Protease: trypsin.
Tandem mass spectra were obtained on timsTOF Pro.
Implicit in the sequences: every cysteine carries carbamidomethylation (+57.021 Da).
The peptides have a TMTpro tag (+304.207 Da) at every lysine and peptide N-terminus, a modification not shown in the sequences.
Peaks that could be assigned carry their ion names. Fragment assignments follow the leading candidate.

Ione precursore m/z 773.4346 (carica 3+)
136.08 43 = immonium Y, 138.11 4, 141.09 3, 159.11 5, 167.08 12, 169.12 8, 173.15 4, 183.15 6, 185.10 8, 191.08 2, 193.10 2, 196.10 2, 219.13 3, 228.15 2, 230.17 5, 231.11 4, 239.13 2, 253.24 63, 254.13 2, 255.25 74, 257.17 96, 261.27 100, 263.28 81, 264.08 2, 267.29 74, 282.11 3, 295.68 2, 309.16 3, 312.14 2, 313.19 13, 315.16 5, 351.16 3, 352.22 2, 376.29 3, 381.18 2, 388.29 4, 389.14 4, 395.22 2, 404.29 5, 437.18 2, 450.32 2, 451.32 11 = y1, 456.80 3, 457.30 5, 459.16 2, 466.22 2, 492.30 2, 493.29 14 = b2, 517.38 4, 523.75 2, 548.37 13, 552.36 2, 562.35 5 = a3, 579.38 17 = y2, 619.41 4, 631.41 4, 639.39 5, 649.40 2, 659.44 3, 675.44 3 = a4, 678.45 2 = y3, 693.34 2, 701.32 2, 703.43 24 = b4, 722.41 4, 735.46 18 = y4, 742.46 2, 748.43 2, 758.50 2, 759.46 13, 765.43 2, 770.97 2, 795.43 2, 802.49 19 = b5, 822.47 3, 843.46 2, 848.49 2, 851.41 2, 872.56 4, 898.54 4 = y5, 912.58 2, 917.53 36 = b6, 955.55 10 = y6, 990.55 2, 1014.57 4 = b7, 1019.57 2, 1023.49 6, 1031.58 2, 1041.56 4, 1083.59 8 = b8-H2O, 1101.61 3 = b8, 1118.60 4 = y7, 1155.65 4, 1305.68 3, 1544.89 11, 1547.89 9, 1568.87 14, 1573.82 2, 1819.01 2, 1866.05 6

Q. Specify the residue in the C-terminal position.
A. K, lysine.

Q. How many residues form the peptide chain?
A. Number of residues: 16.

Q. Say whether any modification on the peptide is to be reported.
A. No, none to report.

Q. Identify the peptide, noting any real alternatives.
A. STPLVDPSVYGYGVQK
Probability correct: 0.99

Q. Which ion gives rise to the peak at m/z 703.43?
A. The ion b4 gives the peak at m/z 703.43; it corresponds to the first 4 residues (STPL), charge 1+.

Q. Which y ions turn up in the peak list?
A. y1, y2, y3, y4, y5, y6 and y7.

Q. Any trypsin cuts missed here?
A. None were missed.